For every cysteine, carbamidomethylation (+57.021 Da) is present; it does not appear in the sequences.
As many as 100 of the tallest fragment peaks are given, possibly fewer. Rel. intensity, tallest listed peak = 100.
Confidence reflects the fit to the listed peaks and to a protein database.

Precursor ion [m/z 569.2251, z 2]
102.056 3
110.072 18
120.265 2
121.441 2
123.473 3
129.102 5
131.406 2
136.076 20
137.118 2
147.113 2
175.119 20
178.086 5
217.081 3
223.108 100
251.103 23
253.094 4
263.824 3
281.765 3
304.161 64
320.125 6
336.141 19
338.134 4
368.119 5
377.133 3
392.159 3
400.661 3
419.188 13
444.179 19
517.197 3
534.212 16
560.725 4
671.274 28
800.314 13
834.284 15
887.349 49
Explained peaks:
175.119	y1 +R
304.161	y2 +E
419.188	y3 +D
534.212	y4 +D
671.274	y5 +H
336.141	y5^2
800.314	y6 +E
400.661	y6^2
887.349	y7 +S
444.179	y7^2
251.103	b2 +SY
338.134	b3 +S
834.284	b7
320.125	b3-H2O
223.108	a2
217.081	int(SE)
253.094	int(HD)
368.119	int(HDD)
102.056	imm. E
110.072	imm. H
136.076	imm. Y
Best hit: SYSEHDDER
Reliability: 0.99
Molecular formula: C45H64N14O21 | Precursor error: -1.2 ppm | Intensity explained: 91% | Backbone bonds with an ion: 7 of 8 | Species: Homo sapiens | Precursor neutral mass: 1136.436 Da

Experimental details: The biological source of the sample is Homo sapiens. Conditions of this sample: material: formalin-fixed paraffin-embedded tumor tissue; clinical group: diffuse large B-cell lymphoma; mixed: patient tumor and super-SILAC cell line standard; extract: tryptic peptides, strong anion exchange fractionation. The peptides come from proteins digested with trypsin. Method used for fragmentation: HCD.